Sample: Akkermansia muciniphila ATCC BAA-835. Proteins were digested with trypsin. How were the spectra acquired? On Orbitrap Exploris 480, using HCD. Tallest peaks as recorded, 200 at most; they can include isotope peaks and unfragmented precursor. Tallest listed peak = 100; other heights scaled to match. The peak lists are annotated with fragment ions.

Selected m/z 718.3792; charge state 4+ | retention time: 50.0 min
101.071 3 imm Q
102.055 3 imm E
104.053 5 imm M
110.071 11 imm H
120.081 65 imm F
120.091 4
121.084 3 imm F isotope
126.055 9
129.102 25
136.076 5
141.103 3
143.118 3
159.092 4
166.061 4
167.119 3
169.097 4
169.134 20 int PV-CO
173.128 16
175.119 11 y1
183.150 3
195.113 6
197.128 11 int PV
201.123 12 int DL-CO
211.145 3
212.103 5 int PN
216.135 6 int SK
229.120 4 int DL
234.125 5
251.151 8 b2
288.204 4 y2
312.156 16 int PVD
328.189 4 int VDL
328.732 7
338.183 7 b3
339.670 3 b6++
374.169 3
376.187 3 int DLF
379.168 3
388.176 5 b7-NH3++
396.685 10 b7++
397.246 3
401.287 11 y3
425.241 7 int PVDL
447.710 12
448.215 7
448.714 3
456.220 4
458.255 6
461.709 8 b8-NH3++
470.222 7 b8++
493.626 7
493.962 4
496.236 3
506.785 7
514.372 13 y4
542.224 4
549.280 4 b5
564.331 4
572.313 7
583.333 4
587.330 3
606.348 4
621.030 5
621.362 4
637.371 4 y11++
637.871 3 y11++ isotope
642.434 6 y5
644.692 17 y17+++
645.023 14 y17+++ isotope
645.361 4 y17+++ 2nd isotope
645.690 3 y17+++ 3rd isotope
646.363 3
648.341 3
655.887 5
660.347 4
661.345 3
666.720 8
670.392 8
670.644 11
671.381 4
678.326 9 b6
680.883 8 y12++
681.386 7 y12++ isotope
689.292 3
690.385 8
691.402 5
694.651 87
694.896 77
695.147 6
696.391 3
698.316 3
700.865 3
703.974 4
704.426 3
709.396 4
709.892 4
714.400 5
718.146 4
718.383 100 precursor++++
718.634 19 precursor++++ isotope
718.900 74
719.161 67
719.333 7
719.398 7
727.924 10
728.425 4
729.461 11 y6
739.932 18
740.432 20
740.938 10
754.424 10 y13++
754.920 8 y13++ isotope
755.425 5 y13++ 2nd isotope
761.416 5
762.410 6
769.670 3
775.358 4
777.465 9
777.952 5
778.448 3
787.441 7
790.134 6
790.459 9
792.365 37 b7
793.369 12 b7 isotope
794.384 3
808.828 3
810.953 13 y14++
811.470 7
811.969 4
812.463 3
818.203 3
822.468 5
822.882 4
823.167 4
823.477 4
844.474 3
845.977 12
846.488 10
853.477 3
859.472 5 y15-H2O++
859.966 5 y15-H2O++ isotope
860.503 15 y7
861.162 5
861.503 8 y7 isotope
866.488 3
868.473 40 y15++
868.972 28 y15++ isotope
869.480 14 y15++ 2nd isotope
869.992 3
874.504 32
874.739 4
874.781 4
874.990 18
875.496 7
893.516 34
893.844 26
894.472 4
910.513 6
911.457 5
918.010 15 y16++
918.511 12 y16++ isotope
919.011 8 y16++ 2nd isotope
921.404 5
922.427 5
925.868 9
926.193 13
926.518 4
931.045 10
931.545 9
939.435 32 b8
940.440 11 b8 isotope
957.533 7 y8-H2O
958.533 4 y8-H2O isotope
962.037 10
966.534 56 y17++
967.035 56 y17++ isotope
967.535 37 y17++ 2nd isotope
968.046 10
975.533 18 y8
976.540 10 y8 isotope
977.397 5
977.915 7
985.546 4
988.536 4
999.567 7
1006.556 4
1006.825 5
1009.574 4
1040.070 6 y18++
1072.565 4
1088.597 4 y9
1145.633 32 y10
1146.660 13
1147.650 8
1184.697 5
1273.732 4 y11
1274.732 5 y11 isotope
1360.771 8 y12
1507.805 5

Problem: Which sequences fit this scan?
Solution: IHSPNENFPVDLFSKGIDMSQILLR
Confidence: high, 99%

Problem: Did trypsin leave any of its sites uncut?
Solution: 1, namely after K15.